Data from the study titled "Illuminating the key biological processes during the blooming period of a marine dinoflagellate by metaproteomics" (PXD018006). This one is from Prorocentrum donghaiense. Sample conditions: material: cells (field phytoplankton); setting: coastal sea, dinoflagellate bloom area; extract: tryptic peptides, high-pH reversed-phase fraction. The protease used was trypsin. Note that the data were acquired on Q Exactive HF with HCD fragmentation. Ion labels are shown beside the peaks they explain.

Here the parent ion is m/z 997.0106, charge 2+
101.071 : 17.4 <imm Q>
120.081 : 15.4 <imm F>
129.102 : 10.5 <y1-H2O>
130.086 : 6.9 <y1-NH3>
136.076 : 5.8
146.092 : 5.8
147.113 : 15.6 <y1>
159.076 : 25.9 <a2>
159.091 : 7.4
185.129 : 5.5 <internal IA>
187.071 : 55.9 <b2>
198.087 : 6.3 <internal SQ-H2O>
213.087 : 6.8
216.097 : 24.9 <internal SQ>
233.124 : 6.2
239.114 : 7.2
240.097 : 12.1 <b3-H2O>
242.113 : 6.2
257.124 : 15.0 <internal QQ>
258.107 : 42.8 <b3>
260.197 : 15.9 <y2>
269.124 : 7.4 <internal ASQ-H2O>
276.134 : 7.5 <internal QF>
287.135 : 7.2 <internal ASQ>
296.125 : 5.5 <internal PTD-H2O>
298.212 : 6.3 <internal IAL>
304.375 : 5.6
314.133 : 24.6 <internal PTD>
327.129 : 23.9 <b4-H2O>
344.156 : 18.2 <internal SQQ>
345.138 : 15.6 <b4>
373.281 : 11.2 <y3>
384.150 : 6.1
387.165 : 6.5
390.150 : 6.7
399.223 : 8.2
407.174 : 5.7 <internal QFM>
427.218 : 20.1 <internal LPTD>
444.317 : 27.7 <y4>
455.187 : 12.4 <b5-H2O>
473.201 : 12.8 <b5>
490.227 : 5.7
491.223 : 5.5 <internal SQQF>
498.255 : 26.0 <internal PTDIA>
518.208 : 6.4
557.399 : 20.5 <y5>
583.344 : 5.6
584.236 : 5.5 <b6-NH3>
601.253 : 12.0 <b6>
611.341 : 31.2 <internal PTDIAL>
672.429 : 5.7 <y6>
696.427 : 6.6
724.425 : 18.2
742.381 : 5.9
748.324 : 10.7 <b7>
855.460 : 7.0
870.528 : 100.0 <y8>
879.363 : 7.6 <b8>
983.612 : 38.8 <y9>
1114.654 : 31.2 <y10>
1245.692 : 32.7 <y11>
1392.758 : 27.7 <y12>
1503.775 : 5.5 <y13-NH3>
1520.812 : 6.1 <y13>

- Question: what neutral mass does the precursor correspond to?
  1992.007 Da, calculated as (m/z − 1.00728) × 2.

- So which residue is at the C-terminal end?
  That is lysine (K).

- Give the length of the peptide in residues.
  Its length is 18 residues.

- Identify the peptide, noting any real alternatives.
  DAASQQFMMLPTDIALLK, probability 99%

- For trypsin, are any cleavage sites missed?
  No missed sites.

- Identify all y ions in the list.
  y1, y2, y3, y4, y5, y6, y8, y9, y10, y11, y12 and y13.

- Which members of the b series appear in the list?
  b2, b3, b4, b5, b6, b7 and b8.